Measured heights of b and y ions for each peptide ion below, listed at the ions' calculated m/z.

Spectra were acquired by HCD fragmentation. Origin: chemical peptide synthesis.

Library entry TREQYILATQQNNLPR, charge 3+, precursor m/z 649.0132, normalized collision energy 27
> 1332.69 10 (b11),
> 1204.63 90 (b10),
> 1154.63 150 (y10),
> 1076.57 150 (b9),
> 1041.54 310 (y9),
> 975.53 539 (b8),
> 970.51 480 (y8),
> 904.49 639 (b7),
> 869.46 440 (y7),
> 837.43 180 (b14²⁺),
> 791.40 939 (b6),
> 780.89 90 (b13²⁺),
> 741.40 789 (y6),
> 723.87 30 (b12²⁺),
> 678.32 599 (b5),
> 666.85 60 (b11²⁺),
> 613.34 549 (y5),
> 602.82 30 (b10²⁺),
> 577.82 40 (y10²⁺),
> 538.79 130 (b9²⁺),
> 521.28 60 (y9²⁺),
> 515.26 130 (b4),
> 499.30 180 (y4),
> 488.27 190 (b8²⁺),
> 485.76 150 (y8²⁺),
> 452.75 250 (b7²⁺),
> 435.23 100 (y7²⁺),
> 396.21 220 (b6²⁺),
> 387.20 30 (b3),
> 385.26 170 (y3),
> 371.20 60 (y6²⁺),
> 339.66 80 (b5²⁺),
> 307.17 20 (y5²⁺),
> 272.17 999 (y2),
> 258.16 20 (b2),
> 175.12 100 (y1)

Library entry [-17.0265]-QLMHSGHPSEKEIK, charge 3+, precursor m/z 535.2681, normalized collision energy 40
> 1111.57 40 (y10),
> 1087.46 40 (b10),
> 830.46 430 (y7),
> 774.34 430 (b7),
> 733.41 509 (y6),
> 729.35 50 (b13²⁺),
> 690.34 40 (y12²⁺),
> 672.80 130 (b12²⁺),
> 646.38 140 (y5),
> 637.28 430 (b6),
> 624.82 70 (y11²⁺),
> 608.28 100 (b11²⁺),
> 580.25 400 (b5),
> 556.29 100 (y10²⁺),
> 544.23 90 (b10²⁺),
> 517.33 180 (y4),
> 493.22 639 (b4),
> 479.71 70 (b9²⁺),
> 415.73 410 (y7²⁺),
> 389.24 120 (y3),
> 387.67 100 (b7²⁺),
> 367.21 30 (y6²⁺),
> 260.20 549 (y2),
> 225.12 50 (b2),
> 147.11 999 (y1)

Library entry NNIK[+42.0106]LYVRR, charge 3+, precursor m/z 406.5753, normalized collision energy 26
> 552.34 390 (y8²⁺),
> 495.32 719 (y7²⁺),
> 438.77 999 (y6²⁺),
> 353.72 529 (y5²⁺),
> 297.18 130 (y4²⁺),
> 229.09 110 (b2),
> 175.12 70 (y1)

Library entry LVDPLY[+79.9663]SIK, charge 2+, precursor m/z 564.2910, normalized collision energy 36
> 1014.49 50 (y8),
> 915.42 400 (y7),
> 800.40 999 (y6),
> 703.34 170 (y5),
> 590.26 330 (y4),
> 400.70 230 (y6²⁺),
> 347.23 120 (y3),
> 328.19 90 (b3),
> 260.20 30 (y2),
> 213.16 280 (b2),
> 147.11 100 (y1)

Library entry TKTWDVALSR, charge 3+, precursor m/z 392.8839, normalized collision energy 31
> 731.37 50 (b6),
> 660.37 50 (y6),
> 632.30 330 (b5),
> 545.34 120 (y5),
> 517.28 30 (b4),
> 446.27 999 (y4),
> 375.24 709 (y3),
> 331.20 60 (b3),
> 316.66 30 (b5²⁺),
> 262.15 390 (y2),
> 230.15 190 (b2),
> 175.12 270 (y1)

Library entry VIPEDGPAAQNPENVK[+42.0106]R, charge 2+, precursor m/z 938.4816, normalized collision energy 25
> 1663.80 20 (y15),
> 1437.71 10 (y13),
> 1322.68 20 (y12),
> 1265.66 20 (y11),
> 1097.57 20 (y9),
> 1092.53 10 (b11),
> 1026.53 30 (y8),
> 898.47 30 (y7),
> 888.95 20 (y16²⁺),
> 850.43 10 (b9),
> 832.41 999 (y15²⁺),
> 784.43 50 (y6),
> 661.84 20 (y12²⁺),
> 633.33 10 (y11²⁺),
> 345.22 10 (y2)

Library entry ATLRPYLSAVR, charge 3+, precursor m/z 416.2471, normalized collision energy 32
> 902.51 50 (b8),
> 815.48 40 (b7),
> 805.46 539 (y7),
> 702.39 380 (b6),
> 588.35 699 (y10²⁺),
> 545.34 240 (y5),
> 537.82 999 (y9²⁺),
> 481.28 170 (y8²⁺),
> 442.28 100 (b4),
> 432.26 979 (y4),
> 403.23 80 (y7²⁺),
> 345.22 220 (y3),
> 274.19 160 (y2),
> 273.17 30 (y5²⁺),
> 270.17 60 (b5²⁺),
> 175.12 639 (y1),
> 173.09 150 (b2)

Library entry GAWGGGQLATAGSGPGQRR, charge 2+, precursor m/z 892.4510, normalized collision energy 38
> 1469.76 79 (y16),
> 1412.74 66 (y15),
> 1170.63 66 (y12),
> 1057.55 315 (y11),
> 986.51 289 (y10),
> 970.47 408 (b11),
> 885.46 184 (y9),
> 828.42 855 (y17²⁺),
> 814.43 223 (y8),
> 805.40 53 (b18²⁺),
> 798.39 434 (b9),
> 735.38 683 (y16²⁺),
> 727.35 302 (b8),
> 706.87 368 (y15²⁺),
> 678.36 197 (y14²⁺),
> 649.85 171 (y13²⁺),
> 614.27 197 (b7),
> 613.35 237 (y5),
> 585.82 250 (y12²⁺),
> 529.28 302 (y11²⁺),
> 493.76 92 (y10²⁺),
> 486.21 500 (b6),
> 429.19 171 (b5),
> 372.17 342 (b4),
> 331.22 53 (y2),
> 315.15 223 (b3),
> 175.12 999 (y1),
> 129.07 53 (b2)

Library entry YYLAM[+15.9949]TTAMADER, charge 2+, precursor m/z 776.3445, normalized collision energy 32
> 1225.56 190 (y11),
> 1112.47 370 (y10),
> 1041.43 270 (y9),
> 894.40 539 (y8),
> 793.35 360 (y7),
> 692.30 280 (y6),
> 621.27 160 (y5),
> 613.28 30 (y11²⁺),
> 556.74 10 (y10²⁺),
> 521.22 40 (y9²⁺),
> 511.26 60 (b4),
> 490.23 110 (y4),
> 440.22 220 (b3),
> 419.19 60 (y3),
> 327.13 999 (b2),
> 304.16 609 (y2),
> 175.12 140 (y1)

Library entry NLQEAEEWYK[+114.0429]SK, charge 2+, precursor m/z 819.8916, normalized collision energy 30
> 1411.65 360 (y10),
> 1283.59 939 (y9),
> 1154.55 999 (y8),
> 1083.51 689 (y7),
> 954.47 529 (y6),
> 825.43 709 (y5),
> 814.36 50 (b7),
> 762.87 80 (y11²⁺),
> 706.33 50 (y10²⁺),
> 685.32 70 (b6),
> 639.35 719 (y4),
> 556.27 80 (b5),
> 485.24 240 (b4),
> 476.28 699 (y3),
> 356.19 559 (b3),
> 234.14 360 (y2),
> 228.13 490 (b2),
> 147.11 90 (y1)

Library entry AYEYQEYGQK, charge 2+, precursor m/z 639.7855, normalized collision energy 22
> 1132.46 40 (b9),
> 1044.46 999 (y8),
> 947.38 30 (b7),
> 915.42 779 (y7),
> 784.31 30 (b6),
> 752.36 300 (y6),
> 655.27 50 (b5),
> 624.30 240 (y5),
> 604.27 270 (y9²⁺),
> 527.21 40 (b4),
> 522.74 140 (y8²⁺),
> 495.26 130 (y4),
> 364.15 290 (b3),
> 332.19 150 (y3),
> 235.11 699 (b2),
> 147.11 120 (y1)

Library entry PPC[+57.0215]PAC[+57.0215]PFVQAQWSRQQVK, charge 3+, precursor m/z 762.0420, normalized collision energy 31
> 1601.85 110 (y13),
> 1357.73 120 (y11),
> 1258.67 380 (y10),
> 1225.55 50 (b11),
> 1154.51 80 (b10),
> 1130.61 330 (y9),
> 1094.03 70 (y18²⁺),
> 1069.51 220 (b18²⁺),
> 1059.57 290 (y8),
> 1045.51 220 (y17²⁺),
> 1026.45 380 (b9),
> 1019.97 250 (b17²⁺),
> 965.49 999 (y16²⁺),
> 955.94 110 (b16²⁺),
> 931.51 400 (y7),
> 927.39 579 (b8),
> 916.96 90 (y15²⁺),
> 891.91 120 (b15²⁺),
> 881.45 230 (y14²⁺),
> 801.43 380 (y13²⁺),
> 745.43 300 (y6),
> 683.26 939 (b6),
> 679.37 60 (y11²⁺),
> 658.40 40 (y5),
> 629.84 40 (y10²⁺),
> 565.81 100 (y9²⁺),
> 530.29 60 (y8²⁺),
> 523.23 110 (b5),
> 502.30 40 (y4),
> 466.26 80 (y7²⁺),
> 374.24 40 (y3),
> 373.22 40 (y6²⁺),
> 355.14 290 (b3),
> 246.18 130 (y2),
> 195.11 90 (b2),
> 147.11 420 (y1)

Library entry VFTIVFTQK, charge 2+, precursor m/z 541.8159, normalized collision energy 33
> 983.56 160 (y8),
> 836.49 999 (y7),
> 735.44 370 (y6),
> 622.36 689 (y5),
> 523.29 519 (y4),
> 461.28 90 (b4),
> 376.22 380 (y3),
> 348.19 200 (b3),
> 275.17 140 (y2),
> 247.14 519 (b2),
> 147.11 200 (y1)